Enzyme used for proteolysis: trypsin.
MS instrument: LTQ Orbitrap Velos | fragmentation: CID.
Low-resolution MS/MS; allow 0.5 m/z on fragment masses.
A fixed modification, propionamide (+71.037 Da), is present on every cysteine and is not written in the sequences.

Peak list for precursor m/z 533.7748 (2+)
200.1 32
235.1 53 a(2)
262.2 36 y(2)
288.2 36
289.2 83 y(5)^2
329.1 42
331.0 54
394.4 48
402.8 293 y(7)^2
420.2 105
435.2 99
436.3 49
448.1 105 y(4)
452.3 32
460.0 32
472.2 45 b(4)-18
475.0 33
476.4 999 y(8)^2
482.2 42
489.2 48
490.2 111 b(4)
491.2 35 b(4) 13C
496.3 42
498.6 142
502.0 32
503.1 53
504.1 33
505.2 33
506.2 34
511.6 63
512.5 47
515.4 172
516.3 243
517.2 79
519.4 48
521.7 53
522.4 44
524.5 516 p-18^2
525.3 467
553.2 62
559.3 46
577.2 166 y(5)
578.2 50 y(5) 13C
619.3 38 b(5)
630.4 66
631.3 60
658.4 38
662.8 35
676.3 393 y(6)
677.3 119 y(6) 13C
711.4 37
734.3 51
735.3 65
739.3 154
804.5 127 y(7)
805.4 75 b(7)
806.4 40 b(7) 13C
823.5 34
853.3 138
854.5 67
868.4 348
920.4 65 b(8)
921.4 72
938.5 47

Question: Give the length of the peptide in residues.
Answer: Residues: 9.

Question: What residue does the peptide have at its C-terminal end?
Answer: Lysine (K).

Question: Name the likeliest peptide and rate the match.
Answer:
  DFKVESVDK (confidence 99%)

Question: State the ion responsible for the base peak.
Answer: m/z 476.4 represents y(8)^2, namely the last 8 residues (FKVESVDK), charge 2+.